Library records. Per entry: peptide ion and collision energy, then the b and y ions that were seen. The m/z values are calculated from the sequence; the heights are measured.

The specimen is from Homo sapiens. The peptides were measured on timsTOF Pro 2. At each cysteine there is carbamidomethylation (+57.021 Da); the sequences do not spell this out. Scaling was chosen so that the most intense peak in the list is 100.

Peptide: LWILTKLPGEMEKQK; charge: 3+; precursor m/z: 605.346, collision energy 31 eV
300.171 50 b2
332.178 44 y5++
403.266 35 y3
413.255 6 b3
473.737 47 y8++
526.339 19 b4
530.279 38 y9++
532.309 23 y4
594.326 64 y10++
644.850 50 y11++
663.349 18 y5
701.392 100 y12++
706.386 26 b12++
755.481 30 b6
757.934 76 y13++
770.434 34 b13++
792.392 18 y6
849.413 24 y7
850.974 28 y14++
868.565 16 b7
946.466 38 y8
1059.550 29 y9
1288.693 33 y11

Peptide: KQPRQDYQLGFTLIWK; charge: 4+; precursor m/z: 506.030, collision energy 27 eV
333.192 47 y2
377.204 27 b6++
404.242 33 y6++
446.276 28 y3
458.735 55 b7++
522.765 79 b8++
559.360 21 y4
607.817 55 b10++
660.408 100 y5
681.352 37 b11++
807.476 33 y6
864.498 26 y7
916.464 22 b7
977.582 14 y8
1044.522 21 b8
1214.628 15 b10

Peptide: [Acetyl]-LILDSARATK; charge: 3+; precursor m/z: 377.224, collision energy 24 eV
317.188 39 y6++
431.243 49 y8++
475.299 28 y4
487.785 61 y9++
546.336 36 y5
633.368 65 y6
748.395 100 y7
861.479 20 y8

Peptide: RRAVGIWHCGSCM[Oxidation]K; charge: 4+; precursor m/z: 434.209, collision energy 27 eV
294.148 42 y2
420.254 59 b7++
488.783 70 b8++
540.336 31 b5
597.309 29 b10++
598.232 19 y5
626.257 38 y10++
640.825 100 b11++
653.421 44 b6
758.263 21 y6
839.500 27 b7

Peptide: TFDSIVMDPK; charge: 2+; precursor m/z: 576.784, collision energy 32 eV
244.166 38 y2
249.123 16 b2
359.193 13 y3
364.150 17 b3
451.182 21 b4
490.233 20 y4
564.266 13 b5
589.301 42 y5
663.335 22 b6
702.385 9 y6
789.417 27 y7
794.375 28 b7
904.444 100 y8
909.402 8 b8
1051.513 10 y9

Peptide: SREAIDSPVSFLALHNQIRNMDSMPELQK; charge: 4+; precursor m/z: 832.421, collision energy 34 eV
428.712 77 b8++
614.351 42 y5
672.331 31 b6
687.357 70 b13++
759.363 46 b7
795.392 77 y13++
832.423 100 y7
852.414 51 y14++
955.484 50 b9
977.485 40 y16++
1013.004 68 y17++
1042.516 35 b10
1190.613 28 b21++
1357.163 34 b24++

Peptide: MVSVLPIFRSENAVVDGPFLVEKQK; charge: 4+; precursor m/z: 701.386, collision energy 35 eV
231.116 69 b2
318.148 73 b3
403.266 57 y3
417.217 49 b4
494.795 72 y8++
523.306 53 y9++
532.309 34 y4
580.819 56 y10++
630.344 88 b11++
630.353 51 y11++
631.377 31 y5
679.888 100 y12++
744.461 51 y6
772.419 47 b14++
772.428 40 y14++
879.466 19 b16++
891.530 60 y7
956.503 36 b18++
988.583 23 y8
1045.604 35 y9
1130.639 32 b10
1137.118 85 y20++
1160.631 45 y10
1193.660 75 y21++
1200.635 33 b22++
1259.682 62 b11
1259.699 41 y11
1358.768 11 y12

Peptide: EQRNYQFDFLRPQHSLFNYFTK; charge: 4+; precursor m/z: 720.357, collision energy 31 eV
248.160 35 y2
346.162 73 b5++
395.229 27 y3
410.191 61 b6++
414.210 13 b3
483.725 59 b7++
528.253 33 b4
558.292 37 y4
578.793 61 y9++
672.335 40 y5
691.316 45 b5
691.349 37 y11++
769.399 52 y12++
819.374 93 b6
819.404 43 y6
825.941 66 y13++
861.921 100 b13++
899.475 64 y14++
930.450 51 b14++
932.488 16 y7
956.989 6 y15++
966.443 40 b7
1019.520 39 y8
1030.508 52 b16++
1030.523 57 y16++
1081.470 39 b8
1094.552 39 y17++
1104.043 36 b17++

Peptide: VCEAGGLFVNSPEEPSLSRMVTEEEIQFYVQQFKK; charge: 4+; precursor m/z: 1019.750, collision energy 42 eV
260.106 74 b2
389.149 49 b3
460.186 70 b4
517.208 36 b5
574.229 84 b6
608.330 56 y9++
687.313 74 b7
729.393 76 y11++
834.381 50 b8
933.450 50 b9
940.525 61 y7
1015.486 100 b19++
1047.493 43 b10
1087.594 60 y8
1130.541 94 b21++
1215.652 40 y9
1245.586 41 b23++

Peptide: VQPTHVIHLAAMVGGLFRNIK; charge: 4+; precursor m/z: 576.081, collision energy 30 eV
228.134 45 b2
424.261 25 y7++
452.772 29 y8++
502.306 43 y9++
513.298 26 b9++
530.341 36 y4
548.817 39 b10++
563.294 4 b5
567.826 37 y10++
603.345 36 y11++
638.863 35 y12++
649.856 30 b12++
662.362 27 b6
677.409 32 y5
695.405 40 y13++
699.390 20 b13++
727.900 32 b14++
756.411 20 b15++
763.935 27 y14++
775.446 23 b7
790.493 14 y6
820.477 31 y15++
847.515 34 y7
870.011 37 y16++
904.536 100 y8
938.541 24 y17++
989.064 11 y18++
1003.605 45 y9
1134.645 42 y10
1205.682 17 y11
1276.719 21 y12
1389.803 9 y13

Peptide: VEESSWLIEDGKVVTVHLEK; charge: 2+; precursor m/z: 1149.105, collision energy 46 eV
276.155 100 y2
526.298 71 y4
625.367 67 y5
726.414 68 y6
831.388 46 b7
924.551 57 y8
1188.542 33 b10
1466.821 38 y13